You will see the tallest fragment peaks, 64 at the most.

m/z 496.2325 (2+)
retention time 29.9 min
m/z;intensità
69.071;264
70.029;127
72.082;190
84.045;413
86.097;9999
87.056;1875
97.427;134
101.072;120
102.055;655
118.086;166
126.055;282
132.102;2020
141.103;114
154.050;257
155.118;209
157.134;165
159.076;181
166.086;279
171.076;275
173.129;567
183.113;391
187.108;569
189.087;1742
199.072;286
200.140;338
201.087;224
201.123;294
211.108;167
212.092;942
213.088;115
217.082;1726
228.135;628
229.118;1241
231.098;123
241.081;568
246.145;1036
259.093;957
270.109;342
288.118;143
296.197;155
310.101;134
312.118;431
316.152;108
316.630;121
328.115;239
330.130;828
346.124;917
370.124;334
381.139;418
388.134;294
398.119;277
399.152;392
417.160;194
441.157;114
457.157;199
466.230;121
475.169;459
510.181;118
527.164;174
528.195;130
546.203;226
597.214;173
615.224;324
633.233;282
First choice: SEEEASINL (0.99)
PTMs: none; Calculated mass: 990.4506 Da; Precursor error: -0.1 ppm; Share of listed intensity explained: 81%; Bonds covered: 7 of 8; Source protein: Fructose-bisphosphate aldolase A (ALDOA, P04075); Position in protein: 276-284; Neutral mass: 990.450 Da; Order taken from the database: S1-E2
Annotated peaks: 86.097 [imm(L/I)]; 132.102 [y1]; 87.056 [imm(N)]; 189.087 [a2]; 217.082 [b2]; 229.118 [y2-NH3]; 246.145 [y2]; 259.093 [internal-EE]; 346.124 [b3]; 330.130 [internal-EEA]; 102.055 [imm(E)]; 228.135 [y2-H2O]; 241.081 [internal-EE-H2O]; 173.129 [internal-SI-CO]; 475.169 [b4]; 312.118 [internal-EEA-H2O]; 84.045 [imm(E-H2O)]; 183.113 [internal-SI-H2O]; 270.109 [internal-EAS-H2O]; 370.124 [internal-EEE-H2O]; 615.224 [b6-H2O]; 201.123 [internal-SI]; 388.134 [internal-EEE]; 199.072 [b2-H2O]; 633.233 [b6]; 328.115 [b3-H2O]; 546.203 [b5]; 201.087 [internal-EA]; 457.157 [b4-H2O]; 417.160 [internal-EEAS]; 159.076 [internal-AS]; 288.118 [internal-EAS]; 528.195 [b5-H2O]; 231.098 [internal-EE-CO]

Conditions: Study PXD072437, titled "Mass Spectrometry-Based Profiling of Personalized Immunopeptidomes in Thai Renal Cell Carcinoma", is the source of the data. Biological source: Homo sapiens. Sample conditions: material: kidney tumour tissue; clinical group: renal cell carcinoma; extract: HLA class I immunopeptides (W6/32 immunoprecipitation); fraction: 2. Note that the peptides were measured with no protease digestion. Acquired on Q Exactive HF.